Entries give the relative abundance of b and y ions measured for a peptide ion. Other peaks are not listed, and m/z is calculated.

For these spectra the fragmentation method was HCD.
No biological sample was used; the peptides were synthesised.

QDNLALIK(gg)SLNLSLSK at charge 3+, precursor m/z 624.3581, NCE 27
147.113 8 y1
234.145 20 y2
244.093 12 b2
347.229 9 y3
358.136 8 b3
387.740 2 y7^2+
431.256 2 y8^2+
434.261 24 y4
471.220 8 b4
505.785 2 b8^2+
542.257 17 b5
547.345 19 y5
552.325 100 y9^2+
608.867 73 y10^2+
655.341 27 b6
661.388 67 y6
665.409 39 y11^2+
700.927 42 y12^2+
719.407 1 b12^2+
757.469 10 y13^2+
768.425 15 b7
774.472 31 y7
814.491 10 y14^2+
861.504 94 y8
872.004 7 y15^2+
1103.642 25 y9
1216.726 5 y10
1329.810 1 y11

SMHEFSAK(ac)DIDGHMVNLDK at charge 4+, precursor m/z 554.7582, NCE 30
147.113 18 y1
262.140 14 y2
356.139 12 b3
360.145 2 b6^2+
375.224 6 y3
428.721 9 y7^2+
457.232 18 y8^2+
476.238 20 y12^3+
480.716 2 b8^2+
485.181 20 b4
489.267 11 y4
499.917 6 y13^3+
514.745 30 y9^2+
538.229 9 b9^2+
571.287 28 y10^2+
588.335 10 y5
628.801 100 y11^2+
632.250 20 b5
713.853 42 y12^2+
719.282 14 b6
719.376 14 y6
749.372 9 y13^2+
790.319 14 b7
856.435 4 y7
913.456 7 y8
1028.483 12 y9
1075.451 2 b9

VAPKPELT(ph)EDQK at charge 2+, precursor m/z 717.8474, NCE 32
147.113 23 y1
171.113 23 b2
275.171 45 y2
390.198 17 y3
519.241 14 y4
520.221 13 y8^2+
632.795 62 y10^2+
668.313 24 y11^2+
1039.434 100 y8

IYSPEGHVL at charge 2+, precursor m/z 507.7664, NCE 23
132.102 1 y1
231.170 1 y2
277.155 47 b2
326.177 9 y6^2+
364.187 21 b3
369.693 18 y7^2+
425.251 3 y4
442.219 5 b8^2+
451.224 2 y8^2+
554.293 2 y5
651.346 42 y6
738.378 100 y7
784.362 1 b7
883.431 2 b8
901.441 17 y8

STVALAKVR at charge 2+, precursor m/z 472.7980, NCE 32
175.119 13 y1
189.087 28 b2
274.187 5 y2
288.155 13 b3
293.705 8 y5^2+
329.224 18 y6^2+
359.193 12 b4
378.758 19 y7^2+
402.282 14 y3
429.282 6 y8^2+
472.277 11 b5
473.319 59 y4
586.404 55 y5
657.441 100 y6
756.509 42 y7

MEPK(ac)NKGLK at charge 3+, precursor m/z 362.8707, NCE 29
147.113 37 y1
260.197 7 y2
261.090 17 b2
317.218 17 y3
365.235 7 y6^2+
413.761 100 y7^2+
445.313 8 y4
559.356 20 y5
729.462 24 y6
826.515 1 y7

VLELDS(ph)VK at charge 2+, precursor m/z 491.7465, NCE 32
147.113 24 y1
213.160 100 b2
246.181 26 y2
342.202 15 b3
413.180 14 y3
442.212 4 y7^2+
528.207 13 y4
641.291 50 y5
770.333 78 y6
883.417 53 y7

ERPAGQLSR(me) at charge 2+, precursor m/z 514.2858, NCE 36
189.135 23 y1
276.167 3 y2
286.151 36 b2
320.164 2 b6^2+
371.714 28 y7^2+
389.251 4 y3
449.764 61 y8^2+
454.241 1 b4
511.262 2 b5
517.309 2 y4
574.331 18 y5
639.321 12 b6
645.368 15 y6
742.421 100 y7
752.405 8 b7
839.437 10 b8

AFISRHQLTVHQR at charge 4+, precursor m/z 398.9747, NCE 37
175.119 93 y1
219.113 13 b2
220.622 41 y3^2+
270.156 7 y4^2+
303.178 59 y2
320.680 3 y5^2+
340.190 4 y8^3+
419.229 5 b4
420.727 2 b7^2+
421.234 3 y10^3+
440.236 100 y3
509.781 5 y8^2+
539.305 60 y4
575.330 2 b5
577.327 8 b10^2+
587.831 6 y9^2+
631.347 65 y10^2+
640.353 96 y5
687.889 16 y11^2+
753.437 35 y6
881.495 12 y7
1018.554 10 y8